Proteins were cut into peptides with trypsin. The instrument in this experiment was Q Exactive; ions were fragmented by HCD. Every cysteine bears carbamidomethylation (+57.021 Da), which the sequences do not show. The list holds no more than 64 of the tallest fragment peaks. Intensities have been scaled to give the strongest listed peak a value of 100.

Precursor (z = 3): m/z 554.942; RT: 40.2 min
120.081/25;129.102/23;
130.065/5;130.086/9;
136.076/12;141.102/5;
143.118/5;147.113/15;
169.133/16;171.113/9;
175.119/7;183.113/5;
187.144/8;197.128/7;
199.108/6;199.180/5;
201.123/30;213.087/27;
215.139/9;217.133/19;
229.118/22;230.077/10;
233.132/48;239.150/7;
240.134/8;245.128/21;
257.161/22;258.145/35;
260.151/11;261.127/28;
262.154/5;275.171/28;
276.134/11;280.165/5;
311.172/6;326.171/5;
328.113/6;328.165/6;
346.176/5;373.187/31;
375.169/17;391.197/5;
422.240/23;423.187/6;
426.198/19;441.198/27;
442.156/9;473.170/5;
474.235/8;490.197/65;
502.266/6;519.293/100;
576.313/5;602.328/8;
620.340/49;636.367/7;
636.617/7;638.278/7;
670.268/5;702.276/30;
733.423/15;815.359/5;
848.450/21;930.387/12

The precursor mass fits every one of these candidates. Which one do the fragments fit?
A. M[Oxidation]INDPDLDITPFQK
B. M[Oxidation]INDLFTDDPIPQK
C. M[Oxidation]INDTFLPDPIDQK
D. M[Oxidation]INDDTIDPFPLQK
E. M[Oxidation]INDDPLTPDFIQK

A, M[Oxidation]INDPDLDITPFQK.

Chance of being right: 99%
Identified fragments: 120.081 (immonium F), 129.102 (y1-H2O), 130.086 (y1-NH3), 147.113 (y1), 171.113 (internal-TP-CO), 187.144 (internal-IT-CO), 197.128 (b2-CH4SO), 199.108 (internal-TP), 201.123 (internal-DL-CO), 213.087 (internal-DP), 215.139 (internal-IT), 217.133 (internal-PF-CO), 229.118 (internal-DL), 230.077 (internal-ND), 233.132 (a2), 245.128 (internal-PF), 257.161 (y2-H2O), 258.145 (y2-NH3), 260.151 (y4++), 261.127 (b2), 275.171 (y2), 276.134 (internal-FQ), 311.172 (b3-CH4SO), 326.171 (internal-PDL), 328.113 (internal-DPD), 328.165 (internal-TPF-H2O), 346.176 (internal-TPF), 373.187 (internal-PFQ), 375.169 (b3), 422.240 (y3), 426.198 (b4-CH4SO), 441.198 (internal-DPDL), 442.156 (internal-NDPD), 473.170 (b4-NH3), 474.235 (internal-TPFQ), 490.197 (b4), 502.266 (y4-NH3), 519.293 (y4), 602.328 (y5-H2O), 620.340 (y5), 638.278 (b6-CH4SO), 702.276 (b6), 733.423 (y6), 815.359 (b7), 848.450 (y7), 930.387 (b8)